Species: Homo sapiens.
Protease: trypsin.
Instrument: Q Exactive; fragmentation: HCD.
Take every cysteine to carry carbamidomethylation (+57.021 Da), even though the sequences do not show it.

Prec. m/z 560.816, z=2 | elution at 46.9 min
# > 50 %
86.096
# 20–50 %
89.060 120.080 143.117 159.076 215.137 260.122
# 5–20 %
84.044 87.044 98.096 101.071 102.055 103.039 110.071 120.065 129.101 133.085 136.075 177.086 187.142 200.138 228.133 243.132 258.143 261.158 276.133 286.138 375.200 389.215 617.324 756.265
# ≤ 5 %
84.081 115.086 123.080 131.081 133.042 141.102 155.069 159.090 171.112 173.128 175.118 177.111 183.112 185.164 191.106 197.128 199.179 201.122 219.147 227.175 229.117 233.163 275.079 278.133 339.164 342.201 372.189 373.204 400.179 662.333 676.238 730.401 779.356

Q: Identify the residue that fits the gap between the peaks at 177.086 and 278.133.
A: The match is threonine (T): gap 101.047, residue mass 101.048.

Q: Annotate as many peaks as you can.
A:
120.07  y1
177.09  y2
278.13  y3
243.13  b2
342.20  b3
617.32  b5
730.40  b6
102.06  y1-H2O
159.08  y2-H2O
260.12  y3-H2O
373.20  y4-H2O
215.14  a2
199.18  II-CO internal
200.14  VQ-CO internal
201.12  EV-CO internal
227.18  II internal
228.13  VQ internal
229.12  EV internal
233.16  FI-CO internal
261.16  FI internal
276.13  QF internal
375.20  VQF internal
389.22  QFI internal
84.04  Imm-E-H2O
86.10  Imm-L/I
101.07  Imm-Q
120.08  Imm-F

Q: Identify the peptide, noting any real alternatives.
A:
- LEVQFIITGT (0.99)

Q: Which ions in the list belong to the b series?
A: b2, b3, b5 and b6.

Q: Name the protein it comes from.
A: Protein arginine N-methyltransferase 5 (PRMT5, O14744), residues 260 to 269.

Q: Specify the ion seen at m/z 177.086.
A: m/z 177.086 is identified as y2, representing the last 2 residues (GT), charge 1+.